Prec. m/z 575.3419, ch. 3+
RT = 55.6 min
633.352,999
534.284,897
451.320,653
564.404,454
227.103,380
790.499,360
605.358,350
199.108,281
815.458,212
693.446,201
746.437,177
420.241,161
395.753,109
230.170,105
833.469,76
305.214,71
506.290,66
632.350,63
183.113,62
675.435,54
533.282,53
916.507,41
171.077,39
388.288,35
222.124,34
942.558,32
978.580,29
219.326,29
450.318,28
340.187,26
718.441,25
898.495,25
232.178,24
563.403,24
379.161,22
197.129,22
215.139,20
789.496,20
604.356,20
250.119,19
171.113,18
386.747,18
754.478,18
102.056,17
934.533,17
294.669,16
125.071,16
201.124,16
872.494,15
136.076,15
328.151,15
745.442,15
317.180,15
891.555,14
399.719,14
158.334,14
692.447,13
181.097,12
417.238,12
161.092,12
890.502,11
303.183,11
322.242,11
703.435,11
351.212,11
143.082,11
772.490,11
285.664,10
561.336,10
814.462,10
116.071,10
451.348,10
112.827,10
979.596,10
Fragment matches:
mz,ion
451.32,y1 +K(tmtpro)
564.40,y2 +I
693.45,y3 +E
790.50,y4 +P
395.75,y4(2+)
891.56,y5 +T
978.58,y6 +S
420.24,b1 +(tmtpro)-D
534.28,b2 +N
633.35,b3 +V
746.44,b4 +I
833.47,b5 +S
675.44,y3-H2O
772.49,y4-H2O
386.75,y4-H2O(2+)
815.46,b5-H2O
916.51,b6-H2O
506.29,a2
605.36,a3
718.44,a4
171.11,int(TP-CO)
181.10,int(TP-H2O)
183.11,int(IS-H2O)
199.11,int(TP)
201.12,int(IS)
227.10,int(PE)
328.15,int(TPE)
340.19,int(PEI)
102.06,immonium E
305.21,cleaved tag
Leading candidate: (tmtpro)-DNVISTPEIK(tmtpro)
Certainty: 0.99
Next best: none close
PTMs: a TMTpro tag on the N-terminus and a TMTpro tag on K10; Elemental formula: C64[13C]14H132N14[15N]4O24; Bonds covered: 9 of 9; Observed mass: 1723.004 Da

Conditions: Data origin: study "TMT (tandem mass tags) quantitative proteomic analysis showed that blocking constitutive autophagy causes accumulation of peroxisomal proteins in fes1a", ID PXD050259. The sample is from Arabidopsis thaliana. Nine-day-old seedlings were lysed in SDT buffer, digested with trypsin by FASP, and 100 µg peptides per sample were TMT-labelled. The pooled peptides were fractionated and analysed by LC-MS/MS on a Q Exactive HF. Experimental condition: material: seedlings; medium: MS solid medium. The digest was prepared with trypsin. Acquisition: HCD on Q Exactive HF.